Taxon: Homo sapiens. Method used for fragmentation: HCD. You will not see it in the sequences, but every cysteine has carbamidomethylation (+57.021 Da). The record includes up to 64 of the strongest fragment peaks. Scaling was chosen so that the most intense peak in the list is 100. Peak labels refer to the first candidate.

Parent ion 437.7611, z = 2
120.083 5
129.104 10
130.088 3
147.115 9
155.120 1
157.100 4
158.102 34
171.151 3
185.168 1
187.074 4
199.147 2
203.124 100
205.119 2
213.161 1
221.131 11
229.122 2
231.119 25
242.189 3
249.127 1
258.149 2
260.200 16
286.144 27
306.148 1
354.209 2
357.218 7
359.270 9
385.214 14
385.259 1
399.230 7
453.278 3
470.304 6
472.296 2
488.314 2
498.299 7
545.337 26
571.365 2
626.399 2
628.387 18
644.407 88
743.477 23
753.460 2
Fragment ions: a2 203.124, y6 644.407, int. VGE 286.144, y5 545.337, b2 231.119, y7 743.477, y2 260.200, int. VVGE 385.214, y1-H2O 129.104, y3 359.270, y1 147.115, int. GEVL 399.230, y4-H2O 470.304, int. VG 157.100, int. GE 187.074, y1-NH3 130.088, y2-H2O 242.189, int. VV-CO 171.151, y6-H2O 626.399, int. VV 199.147, int. EV 229.122, y4 488.314, int. VL 213.161, int. VL-CO 185.168
First choice: MVVGEVLK
Assignment confidence: almost certain
Modified residues: none
Theoretical neutral mass: 873.4994 Da
Error: +9.4 ppm
Intensity explained: 79%
Protein match: SAM pointed domain-containing Ets transcription factor (SPDEF, O95238)
Protein's organism: Homo sapiens
Residues the ladder does not order: none